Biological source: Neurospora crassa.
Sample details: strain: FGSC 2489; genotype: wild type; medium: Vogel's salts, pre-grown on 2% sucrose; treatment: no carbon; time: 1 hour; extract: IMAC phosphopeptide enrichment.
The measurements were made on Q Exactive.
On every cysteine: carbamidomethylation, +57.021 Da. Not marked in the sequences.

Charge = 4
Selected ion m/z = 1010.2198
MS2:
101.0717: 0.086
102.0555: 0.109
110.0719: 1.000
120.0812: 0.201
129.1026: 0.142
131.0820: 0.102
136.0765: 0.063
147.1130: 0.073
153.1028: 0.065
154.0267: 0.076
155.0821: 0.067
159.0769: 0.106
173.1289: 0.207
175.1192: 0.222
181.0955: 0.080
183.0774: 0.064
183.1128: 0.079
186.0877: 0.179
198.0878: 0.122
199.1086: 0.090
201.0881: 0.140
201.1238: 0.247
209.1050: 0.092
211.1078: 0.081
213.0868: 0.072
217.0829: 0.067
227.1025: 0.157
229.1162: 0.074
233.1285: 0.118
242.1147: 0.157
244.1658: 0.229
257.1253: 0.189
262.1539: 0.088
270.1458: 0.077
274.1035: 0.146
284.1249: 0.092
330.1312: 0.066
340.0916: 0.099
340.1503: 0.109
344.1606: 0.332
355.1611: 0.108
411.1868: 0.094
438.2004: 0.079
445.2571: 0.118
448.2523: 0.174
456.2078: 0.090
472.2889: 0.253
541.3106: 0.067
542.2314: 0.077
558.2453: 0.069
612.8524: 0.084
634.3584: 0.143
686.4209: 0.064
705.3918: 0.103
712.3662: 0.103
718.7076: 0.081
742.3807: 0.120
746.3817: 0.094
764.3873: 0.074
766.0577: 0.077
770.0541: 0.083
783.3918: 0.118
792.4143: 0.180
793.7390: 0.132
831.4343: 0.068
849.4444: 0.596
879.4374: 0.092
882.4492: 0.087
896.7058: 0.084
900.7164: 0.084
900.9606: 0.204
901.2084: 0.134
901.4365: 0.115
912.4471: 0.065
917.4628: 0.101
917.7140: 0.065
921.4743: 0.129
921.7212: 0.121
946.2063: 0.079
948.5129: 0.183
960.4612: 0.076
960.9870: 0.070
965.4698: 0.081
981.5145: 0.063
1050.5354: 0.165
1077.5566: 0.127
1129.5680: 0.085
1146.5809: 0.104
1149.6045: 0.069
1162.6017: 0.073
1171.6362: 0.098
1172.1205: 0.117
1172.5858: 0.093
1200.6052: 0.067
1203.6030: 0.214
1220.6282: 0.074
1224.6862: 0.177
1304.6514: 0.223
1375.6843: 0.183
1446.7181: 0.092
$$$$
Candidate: no confident match